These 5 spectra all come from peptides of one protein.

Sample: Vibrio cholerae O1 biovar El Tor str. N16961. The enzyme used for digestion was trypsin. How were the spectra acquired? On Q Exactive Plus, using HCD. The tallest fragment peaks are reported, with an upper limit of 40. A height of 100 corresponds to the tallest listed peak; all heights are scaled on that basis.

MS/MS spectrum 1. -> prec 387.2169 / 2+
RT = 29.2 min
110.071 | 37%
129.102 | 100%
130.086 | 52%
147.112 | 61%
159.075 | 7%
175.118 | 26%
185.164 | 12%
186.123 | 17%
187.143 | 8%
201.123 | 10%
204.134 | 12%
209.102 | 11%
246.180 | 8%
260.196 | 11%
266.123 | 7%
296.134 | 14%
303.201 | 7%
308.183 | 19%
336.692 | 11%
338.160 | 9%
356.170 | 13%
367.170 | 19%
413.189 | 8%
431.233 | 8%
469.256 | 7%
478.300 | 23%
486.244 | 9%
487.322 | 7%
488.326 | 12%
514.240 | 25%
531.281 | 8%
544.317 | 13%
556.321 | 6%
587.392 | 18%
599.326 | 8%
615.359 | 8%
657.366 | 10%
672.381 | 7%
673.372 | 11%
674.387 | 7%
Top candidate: TGHAFIK, probability 0.99
Labelled peaks: 129.102 y1-H2O | 147.112 y1 | 130.086 y1-NH3 | 110.071 immonium H | 514.240 b5 | 478.300 y4 | 367.170 b4 | 308.183 y5(2+) | 296.134 b3 | 356.170 int HAF | 336.692 y6(2+) | 260.196 y2 | 209.102 int HA | 486.244 a5 | 413.189 int GHAF | 615.359 y5 | 672.381 y6 | 469.256 int HAFI | 159.075 b2 | 266.123 int GHA

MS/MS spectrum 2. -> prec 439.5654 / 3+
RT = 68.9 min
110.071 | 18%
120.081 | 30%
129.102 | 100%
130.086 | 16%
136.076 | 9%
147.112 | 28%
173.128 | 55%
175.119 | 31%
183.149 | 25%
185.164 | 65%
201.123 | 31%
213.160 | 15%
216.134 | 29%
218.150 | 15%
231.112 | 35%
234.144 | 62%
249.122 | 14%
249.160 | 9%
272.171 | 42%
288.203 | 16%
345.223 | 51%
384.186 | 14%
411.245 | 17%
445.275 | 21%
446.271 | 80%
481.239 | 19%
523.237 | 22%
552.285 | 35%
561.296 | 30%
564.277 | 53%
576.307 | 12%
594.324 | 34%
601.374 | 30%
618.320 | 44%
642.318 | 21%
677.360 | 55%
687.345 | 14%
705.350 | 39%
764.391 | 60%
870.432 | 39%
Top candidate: EGSKPISGDTGLR, probability 0.99
Labelled peaks: 446.271 y4 | 345.223 y3 | 618.320 y6 | 705.350 y7 | 594.324 y12(2+) | 175.119 y1 | 561.296 y5 | 481.239 b5-H2O | 288.203 y2 | 384.186 b4-H2O | 687.345 y7-H2O

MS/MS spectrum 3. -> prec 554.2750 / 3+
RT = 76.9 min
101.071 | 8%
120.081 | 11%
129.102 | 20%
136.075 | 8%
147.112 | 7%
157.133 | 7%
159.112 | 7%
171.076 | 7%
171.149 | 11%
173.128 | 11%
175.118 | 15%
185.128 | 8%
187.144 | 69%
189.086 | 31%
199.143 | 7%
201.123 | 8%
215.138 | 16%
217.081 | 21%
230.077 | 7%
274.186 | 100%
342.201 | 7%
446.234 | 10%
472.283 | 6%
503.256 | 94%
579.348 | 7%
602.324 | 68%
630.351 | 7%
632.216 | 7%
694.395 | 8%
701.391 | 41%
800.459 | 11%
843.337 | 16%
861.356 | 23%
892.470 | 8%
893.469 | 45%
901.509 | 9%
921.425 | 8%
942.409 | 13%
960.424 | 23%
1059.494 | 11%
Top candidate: SENDADKTVVVGGDVR, probability 0.99
Labelled peaks: 274.186 y2 | 503.256 y5 | 602.324 y6 | 701.391 y7 | 189.086 a2 | 861.356 b8 | 960.424 b9 | 217.081 b2 | 843.337 b8-H2O | 175.118 y1 | 942.409 b9-H2O | 173.128 int TV-CO | 1059.494 b10 | 800.459 y8 | 171.149 int VV-CO | 446.234 y4 | 901.509 y9 | 201.123 int TV | 230.077 int ND | 632.216 b6 | 199.143 int VV

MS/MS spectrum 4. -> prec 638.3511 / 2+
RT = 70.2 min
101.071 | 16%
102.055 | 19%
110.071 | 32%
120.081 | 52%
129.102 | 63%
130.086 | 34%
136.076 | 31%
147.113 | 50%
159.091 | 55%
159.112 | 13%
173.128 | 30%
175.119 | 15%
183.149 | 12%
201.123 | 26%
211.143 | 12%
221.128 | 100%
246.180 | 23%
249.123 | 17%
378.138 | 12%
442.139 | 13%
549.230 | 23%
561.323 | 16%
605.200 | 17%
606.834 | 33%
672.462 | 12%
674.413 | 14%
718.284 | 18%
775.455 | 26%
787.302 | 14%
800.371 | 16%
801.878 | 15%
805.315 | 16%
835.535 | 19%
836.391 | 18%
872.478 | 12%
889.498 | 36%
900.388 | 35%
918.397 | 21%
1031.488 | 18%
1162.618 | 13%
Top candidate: LSWNTIDVVTK, probability 0.98
Labelled peaks: 129.102 y1-H2O | 159.091 immonium W | 147.113 y1 | 889.498 y8 | 130.086 y1-NH3 | 173.128 a2 | 201.123 b2 | 775.455 y7 | 561.323 y5 | 674.413 y6 | 1162.618 y10 | 872.478 y8-NH3

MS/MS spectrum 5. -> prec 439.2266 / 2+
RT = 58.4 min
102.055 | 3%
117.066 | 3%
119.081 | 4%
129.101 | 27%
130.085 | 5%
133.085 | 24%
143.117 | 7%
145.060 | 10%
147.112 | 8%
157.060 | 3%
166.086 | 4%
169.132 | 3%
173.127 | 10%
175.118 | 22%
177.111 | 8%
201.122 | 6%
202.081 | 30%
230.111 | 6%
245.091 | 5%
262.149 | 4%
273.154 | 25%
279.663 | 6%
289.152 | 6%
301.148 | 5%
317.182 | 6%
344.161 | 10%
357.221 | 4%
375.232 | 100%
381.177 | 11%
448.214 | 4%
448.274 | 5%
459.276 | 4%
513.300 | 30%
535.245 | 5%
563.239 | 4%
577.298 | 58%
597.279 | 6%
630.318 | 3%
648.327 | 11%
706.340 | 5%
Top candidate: SGGVPVM[+15.9949]SK, probability 0.99
Labelled peaks: 577.298 y5 | 513.300 y5-CH4SO | 202.081 b3 | 129.101 y1-H2O | 273.154 a4 | 381.177 y3 | 145.060 b2 | 344.161 int PVM[+15.9949] | 147.112 y1 | 289.152 y5(2+) | 317.182 y3-CH4SO | 130.085 y1-NH3 | 301.148 b4 | 117.066 a2

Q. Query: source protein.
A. Phosphomannomutase (rfbB, Q06951).

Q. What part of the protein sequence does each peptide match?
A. SENDADKTVVVGGDVR (38-53), EGSKPISGDTGLR (117-129), LSWNTIDVVTK (292-302), SGGVPVMSK (303-311), TGHAFIK (312-318).

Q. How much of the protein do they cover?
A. 56 of 463 residues, which is 12%.